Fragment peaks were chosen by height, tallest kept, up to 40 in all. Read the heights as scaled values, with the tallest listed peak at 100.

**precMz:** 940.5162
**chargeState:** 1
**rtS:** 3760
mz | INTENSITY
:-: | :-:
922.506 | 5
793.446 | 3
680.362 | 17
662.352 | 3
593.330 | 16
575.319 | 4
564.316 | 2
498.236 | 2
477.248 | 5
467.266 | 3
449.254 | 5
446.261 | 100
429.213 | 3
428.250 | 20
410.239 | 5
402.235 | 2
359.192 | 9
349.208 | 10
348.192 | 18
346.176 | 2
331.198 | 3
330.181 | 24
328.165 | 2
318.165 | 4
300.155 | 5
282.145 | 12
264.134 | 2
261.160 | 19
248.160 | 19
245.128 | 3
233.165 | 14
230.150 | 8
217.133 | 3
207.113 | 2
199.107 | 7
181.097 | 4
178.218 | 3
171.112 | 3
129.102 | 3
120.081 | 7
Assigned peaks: y4 at 446.26, y4-H2O at 428.25, b2 at 261.16, y2 at 248.16, b3 at 348.19, y6 at 680.36, y5 at 593.33, a2 at 233.17, internal PTT-H2O at 282.15, y3 at 349.21, y2-H2O at 230.15, Imm-F at 120.08, internal PT at 199.11, internal PTT at 300.16, b4-H2O at 477.25, precursor-H2O at 922.51, internal PT-H2O at 181.10, y5-H2O at 575.32, y7 at 793.45, y1-H2O at 129.10, y6-H2O at 662.35, internal PT-CO at 171.11, internal FP at 245.13, y3-H2O at 331.20, internal FP-CO at 217.13, internal FPT-H2O at 328.17, internal FPT at 346.18
Putative IDs:
1. FLSFPTTK, probability 0.99
Modified residues: none | Elemental formula: C46H69N9O12 | Calculated mass: 939.5066 Da | Intensity explained: 82% | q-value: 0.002

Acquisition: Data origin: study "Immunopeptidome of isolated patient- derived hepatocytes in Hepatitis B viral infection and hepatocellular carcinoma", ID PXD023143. Species: Homo sapiens. Experimental condition: extract: HLA-I bound peptides (immunoprecipitation). Prep note: protease digestion skipped. Instrument used: Orbitrap Fusion Lumos. Fragmentation used: HCD.